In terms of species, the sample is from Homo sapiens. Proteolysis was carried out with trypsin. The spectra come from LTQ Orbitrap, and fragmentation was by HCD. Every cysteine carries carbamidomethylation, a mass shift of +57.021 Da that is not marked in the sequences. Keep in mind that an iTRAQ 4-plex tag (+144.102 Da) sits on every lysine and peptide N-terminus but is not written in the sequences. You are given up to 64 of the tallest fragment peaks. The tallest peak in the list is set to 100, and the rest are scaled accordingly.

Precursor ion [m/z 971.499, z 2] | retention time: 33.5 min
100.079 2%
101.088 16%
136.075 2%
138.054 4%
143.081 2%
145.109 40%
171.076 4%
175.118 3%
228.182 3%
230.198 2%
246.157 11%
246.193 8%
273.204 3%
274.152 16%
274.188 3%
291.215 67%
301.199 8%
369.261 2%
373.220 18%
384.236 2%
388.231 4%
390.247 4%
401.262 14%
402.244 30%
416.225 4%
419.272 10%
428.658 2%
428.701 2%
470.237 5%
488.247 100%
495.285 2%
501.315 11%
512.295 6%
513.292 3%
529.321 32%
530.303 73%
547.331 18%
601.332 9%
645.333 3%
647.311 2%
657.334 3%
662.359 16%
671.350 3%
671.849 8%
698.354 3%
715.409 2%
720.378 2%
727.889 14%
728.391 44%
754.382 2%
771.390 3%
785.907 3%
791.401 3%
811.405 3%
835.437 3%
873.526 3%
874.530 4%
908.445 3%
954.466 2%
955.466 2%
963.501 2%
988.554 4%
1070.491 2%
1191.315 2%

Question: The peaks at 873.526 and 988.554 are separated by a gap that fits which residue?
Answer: The step is 115.028; aspartate (D) has residue mass 115.027 and matches it.

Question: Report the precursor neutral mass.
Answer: Mass (neutral) 1940.983 Da, computed as (m/z − 1.00728) × 2.

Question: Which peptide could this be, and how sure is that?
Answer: EVDLKDYEDQQK (90%)

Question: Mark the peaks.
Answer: 136.075 Y immonium | 145.109 cleaved tag | 246.157 a1 | 273.204 y1-H2O | 274.152 b1 | 274.188 y1-NH3 | 291.215 y1 | 373.220 b2 | 388.231 KD internal | 401.262 y2-H2O | 402.244 y2-NH3 | 419.272 y2 | 470.237 b3-H2O | 488.247 b3 | 501.315 DLK internal | 529.321 y3-H2O | 530.303 y3-NH3 | 547.331 y3 | 601.332 b4 | 645.333 y4-NH3 | 662.359 y4 | 671.350 y8^2 | 698.354 b9^2 | 727.889 y9^2 | 791.401 y5 | 873.526 b5 | 954.466 y6 | 955.466 y6 iso1 | 988.554 b6

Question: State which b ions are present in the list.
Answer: b1, b2, b3, b4, b5, b6 and b9.

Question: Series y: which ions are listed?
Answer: y1, y2, y3, y4, y5, y6, y8 and y9.

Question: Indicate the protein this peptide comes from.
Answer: Fibrinogen alpha chain (FGA, P02671), residues 191 to 202.